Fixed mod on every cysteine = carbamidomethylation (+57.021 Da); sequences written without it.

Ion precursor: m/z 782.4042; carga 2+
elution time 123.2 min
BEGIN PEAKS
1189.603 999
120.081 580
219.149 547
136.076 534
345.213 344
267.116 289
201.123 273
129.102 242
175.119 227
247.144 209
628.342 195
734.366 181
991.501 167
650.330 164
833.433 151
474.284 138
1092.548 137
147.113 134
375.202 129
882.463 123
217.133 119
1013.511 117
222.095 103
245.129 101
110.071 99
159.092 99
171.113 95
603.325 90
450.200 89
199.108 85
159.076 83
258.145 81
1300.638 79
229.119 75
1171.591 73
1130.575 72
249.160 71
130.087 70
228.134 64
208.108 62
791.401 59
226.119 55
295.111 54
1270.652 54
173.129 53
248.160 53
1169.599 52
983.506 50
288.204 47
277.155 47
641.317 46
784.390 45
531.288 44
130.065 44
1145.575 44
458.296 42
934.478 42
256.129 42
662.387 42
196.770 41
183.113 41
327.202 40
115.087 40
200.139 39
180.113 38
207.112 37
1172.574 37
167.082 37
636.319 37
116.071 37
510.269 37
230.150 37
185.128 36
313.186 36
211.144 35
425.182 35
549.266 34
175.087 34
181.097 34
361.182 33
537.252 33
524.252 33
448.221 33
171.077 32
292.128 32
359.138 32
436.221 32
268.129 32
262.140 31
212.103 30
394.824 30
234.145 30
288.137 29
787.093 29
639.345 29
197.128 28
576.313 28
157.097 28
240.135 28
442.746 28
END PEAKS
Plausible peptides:
- FVQPTGTVMEWLR: very high, 99%
Modifications: none | Elemental formula: C72H110N18O19S | Monoisotopic mass: 1562.7915 Da | Error: +1.5 ppm | Intensity explained: 52% | Backbone bonds with an ion: 11 of 12 | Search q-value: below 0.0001 | Source protein: Phospholipase B-like (plbd2, A0A8C4H9W6) | Location: 325-337 | Taxon: Dicentrarchus labrax | Stretches of unproven order: F1-V2
Assigned peaks: 175.119 [y1]; 288.204 [y2]; 474.284 [y3]; 603.325 [y4]; 734.366 [y5]; 833.433 [y6]; 934.478 [y7]; 991.501 [y8]; 1092.548 [y9]; 1189.603 [y10]; 247.144 [b2]; 375.202 [b3]; 1171.591 [y10-H2O]; 1172.574 [y10-NH3]; 1300.638 [y11-NH3]; 650.330 [y11-H2O^2+]; 219.149 [a2]; 159.076 [internal TG]; 171.113 [internal PT-CO]; 173.129 [internal TV-CO]; 181.097 [internal PT-H2O]; 183.113 [internal TV-H2O]; 199.108 [internal PT]; 200.139 [internal VQ-CO]; 201.123 [internal TV]; 226.119 [internal QP]; 228.134 [internal VQ]; 240.135 [internal GTV-H2O]; 256.129 [internal PTG]; 258.145 [internal GTV]; 120.081 [immonium F]; 159.092 [immonium W]
Apparently also in the isolation window: MYTGVMGYFGIPTK (2+, m/z 782.88): 147.113 [y1]; 248.160 [y2]; 295.111 [b2]; 345.213 [y3]; 458.296 [y4]; 662.387 [y6]; 1013.511 [y9]; 1169.599 [y11]; 1270.652 [y12]

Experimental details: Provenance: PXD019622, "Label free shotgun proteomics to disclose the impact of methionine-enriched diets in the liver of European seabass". Organism: Dicentrarchus labrax. Sample conditions: material: liver; time: 85 days of feeding. Digestion of the proteins employed trypsin. The instrument in this experiment was Q Exactive.